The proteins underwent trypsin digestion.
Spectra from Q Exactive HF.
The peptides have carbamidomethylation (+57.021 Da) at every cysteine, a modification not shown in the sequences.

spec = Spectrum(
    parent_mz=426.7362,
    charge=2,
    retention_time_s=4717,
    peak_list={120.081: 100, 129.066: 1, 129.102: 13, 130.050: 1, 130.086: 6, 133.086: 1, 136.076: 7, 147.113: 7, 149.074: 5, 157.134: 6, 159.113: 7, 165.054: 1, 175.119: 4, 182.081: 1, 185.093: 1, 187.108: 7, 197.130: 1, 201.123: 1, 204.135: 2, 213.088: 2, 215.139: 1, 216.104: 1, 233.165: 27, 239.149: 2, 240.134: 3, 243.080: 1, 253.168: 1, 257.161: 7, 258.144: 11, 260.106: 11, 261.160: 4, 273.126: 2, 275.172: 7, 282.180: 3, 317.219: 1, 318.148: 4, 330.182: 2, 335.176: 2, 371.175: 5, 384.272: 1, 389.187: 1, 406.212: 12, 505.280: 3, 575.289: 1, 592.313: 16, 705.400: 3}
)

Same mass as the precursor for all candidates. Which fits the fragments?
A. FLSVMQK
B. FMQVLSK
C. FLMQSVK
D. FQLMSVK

The peptide is FLSVMQK (A). How many b and y ions does each candidate match? 7 for A, 2 for B, 4 for C and 2 for D.

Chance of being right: 0.99
Fragment matches: 120.081 is F immonium; 233.165 is a2; 592.313 is y5; 129.102 is y1-H2O; 406.212 is y3; 260.106 is int(MQ); 258.144 is y2-NH3; 275.172 is y2; 257.161 is y2-H2O; 147.113 is y1; 159.113 is int(SV-CO); 187.108 is int(SV); 130.086 is y1-NH3; 261.160 is b2; 318.148 is int(SVM); 705.400 is y6; 505.280 is y4; 330.182 is b3-H2O; 201.123 is int(LS); 575.289 is y5-NH3; 389.187 is y3-NH3